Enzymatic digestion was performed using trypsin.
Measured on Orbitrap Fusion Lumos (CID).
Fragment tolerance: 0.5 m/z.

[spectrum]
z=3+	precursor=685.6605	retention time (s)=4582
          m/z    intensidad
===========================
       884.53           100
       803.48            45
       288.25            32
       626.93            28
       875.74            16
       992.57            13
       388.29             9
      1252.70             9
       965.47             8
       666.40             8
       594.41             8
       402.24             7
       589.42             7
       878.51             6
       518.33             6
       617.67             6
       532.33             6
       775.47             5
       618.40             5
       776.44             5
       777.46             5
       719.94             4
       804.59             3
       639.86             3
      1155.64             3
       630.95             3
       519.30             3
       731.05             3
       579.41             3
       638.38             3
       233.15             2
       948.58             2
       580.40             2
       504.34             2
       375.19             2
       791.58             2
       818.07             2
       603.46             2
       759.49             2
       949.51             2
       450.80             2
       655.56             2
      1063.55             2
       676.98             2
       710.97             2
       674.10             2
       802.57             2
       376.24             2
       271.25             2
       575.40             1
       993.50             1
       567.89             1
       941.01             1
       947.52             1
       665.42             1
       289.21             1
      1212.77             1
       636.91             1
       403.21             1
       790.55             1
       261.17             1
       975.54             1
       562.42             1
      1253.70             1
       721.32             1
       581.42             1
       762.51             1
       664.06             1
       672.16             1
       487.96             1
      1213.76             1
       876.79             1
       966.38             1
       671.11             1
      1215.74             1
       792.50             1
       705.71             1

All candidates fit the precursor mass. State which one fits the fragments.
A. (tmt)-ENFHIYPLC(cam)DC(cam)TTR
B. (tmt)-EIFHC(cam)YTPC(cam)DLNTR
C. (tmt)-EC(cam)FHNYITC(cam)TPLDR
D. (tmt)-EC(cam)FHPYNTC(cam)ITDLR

Best fit: D
Match counts for b and y ions: 3 for A, 5 for B, 10 for C and 23 for D.

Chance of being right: 0.99
Annotation:
y2 288.25
b4++ 402.24
y4 504.34
b6++ 532.33
b7++ 589.42
y10++ 626.93
b8-H2O++ 630.95
a3 638.38
b8++ 639.86
b3 666.40
b9++ 719.94
a4 775.47
b4 803.48
b4 M+1 804.59
b11-H2O++ 818.07
b12-H2O++ 875.74
y7 878.51
b12++ 884.53
y8 992.57
y8 M+1 993.50
y9 1155.64
y10 1252.70
y10 M+1 1253.70